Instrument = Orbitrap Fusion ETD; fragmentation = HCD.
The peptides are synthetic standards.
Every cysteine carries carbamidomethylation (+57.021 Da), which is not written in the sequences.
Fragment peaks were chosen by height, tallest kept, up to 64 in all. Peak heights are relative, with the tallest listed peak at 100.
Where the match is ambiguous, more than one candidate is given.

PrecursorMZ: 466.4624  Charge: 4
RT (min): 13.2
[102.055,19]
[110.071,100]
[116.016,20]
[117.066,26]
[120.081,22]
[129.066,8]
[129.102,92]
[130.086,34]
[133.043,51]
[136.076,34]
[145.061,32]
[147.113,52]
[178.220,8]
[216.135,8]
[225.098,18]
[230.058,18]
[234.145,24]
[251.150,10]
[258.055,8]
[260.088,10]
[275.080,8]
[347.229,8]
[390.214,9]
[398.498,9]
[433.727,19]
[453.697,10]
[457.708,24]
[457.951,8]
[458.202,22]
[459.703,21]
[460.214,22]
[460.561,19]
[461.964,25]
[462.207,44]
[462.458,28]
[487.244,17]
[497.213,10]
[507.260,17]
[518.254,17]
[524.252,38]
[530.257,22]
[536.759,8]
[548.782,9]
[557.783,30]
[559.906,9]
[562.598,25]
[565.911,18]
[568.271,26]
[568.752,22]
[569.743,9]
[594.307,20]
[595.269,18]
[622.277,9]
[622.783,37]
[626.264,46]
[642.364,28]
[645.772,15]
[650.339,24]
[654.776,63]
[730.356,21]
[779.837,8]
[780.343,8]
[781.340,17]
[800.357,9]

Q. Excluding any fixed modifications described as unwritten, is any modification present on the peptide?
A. No, nothing to report.

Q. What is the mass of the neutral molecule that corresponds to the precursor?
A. Mass (neutral) 1861.820 Da, computed as (m/z − 1.00728) × 4.

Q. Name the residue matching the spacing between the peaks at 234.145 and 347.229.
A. Gap of 113.084 observed, consistent with residue mass 113.084 for leucine or isoleucine (L/I).

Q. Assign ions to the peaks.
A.
102.055	imm E
110.071	imm H
120.081	imm F
129.102	y1-H2O
130.086	y1-NH3
133.043	a1
147.113	y1
216.135	y2-H2O
225.098	internal SH
234.145	y2
251.150	internal HL
258.055	b2-NH3
275.080	b2
347.229	y3
390.214	y7++
433.727	y8++
461.964	p-H2O++++
462.207	p-NH3++++
462.458	p-NH3++++ iso1
487.244	y13+++
507.260	y9++
530.257	y14+++
548.782	y10-H2O++
557.783	y10++
568.271	y15+++
642.364	y6
650.339	y12++
730.356	y13++

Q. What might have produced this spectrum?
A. {"CNECGKTFSHSAHLSK": "99%"}